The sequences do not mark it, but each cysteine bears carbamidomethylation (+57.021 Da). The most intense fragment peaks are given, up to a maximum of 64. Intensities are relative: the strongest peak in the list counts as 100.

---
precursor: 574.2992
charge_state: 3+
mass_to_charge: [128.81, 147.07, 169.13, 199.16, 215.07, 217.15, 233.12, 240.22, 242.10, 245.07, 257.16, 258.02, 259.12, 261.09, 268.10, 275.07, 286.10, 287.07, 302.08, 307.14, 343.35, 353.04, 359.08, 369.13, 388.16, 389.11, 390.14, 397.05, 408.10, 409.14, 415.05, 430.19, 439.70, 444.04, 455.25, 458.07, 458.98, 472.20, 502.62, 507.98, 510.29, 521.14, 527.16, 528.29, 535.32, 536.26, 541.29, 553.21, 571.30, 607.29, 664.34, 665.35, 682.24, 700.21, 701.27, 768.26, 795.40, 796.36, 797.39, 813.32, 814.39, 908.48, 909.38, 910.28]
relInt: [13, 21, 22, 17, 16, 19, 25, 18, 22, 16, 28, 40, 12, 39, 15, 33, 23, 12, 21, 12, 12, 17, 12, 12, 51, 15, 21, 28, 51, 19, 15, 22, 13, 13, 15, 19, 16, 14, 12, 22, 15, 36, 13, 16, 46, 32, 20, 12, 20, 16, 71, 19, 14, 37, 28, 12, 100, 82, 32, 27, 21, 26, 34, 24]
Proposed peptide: IGDEGVEILMEFLQK, secure
Modified residues: none
Calculated mass: 1719.8753 Da
Error: +0.3 ppm
Intensity explained: 40%
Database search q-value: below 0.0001
Measured neutral mass: 1719.876 Da
Residues the ladder does not order: I1-D3
Ions assigned:
147.07 → y1
257.16 → y2-H2O
258.02 → a3
268.10 → b3-H2O or y4++
275.07 → y2
286.10 → b3
388.16 → y3
389.11 → y3 M+1
415.05 → b4
472.20 → b5
535.32 → y4
553.21 → b6-H2O
571.30 → b6
664.34 → y5
665.35 → y5 M+1
682.24 → b7-H2O
700.21 → b7
795.40 → y6
813.32 → b8
908.48 → y7

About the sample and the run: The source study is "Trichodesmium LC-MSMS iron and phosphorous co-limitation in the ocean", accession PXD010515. Species sampled: Trichodesmium erythraeum IMS101. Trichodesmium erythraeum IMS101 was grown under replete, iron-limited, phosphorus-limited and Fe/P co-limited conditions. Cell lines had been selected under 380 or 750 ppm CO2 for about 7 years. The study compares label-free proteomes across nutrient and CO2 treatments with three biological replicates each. Experimental condition: strain: IMS101. Peptides were generated by digestion with trypsin. Instrument used: Orbitrap Fusion. Fragment tolerance: 0.5 m/z.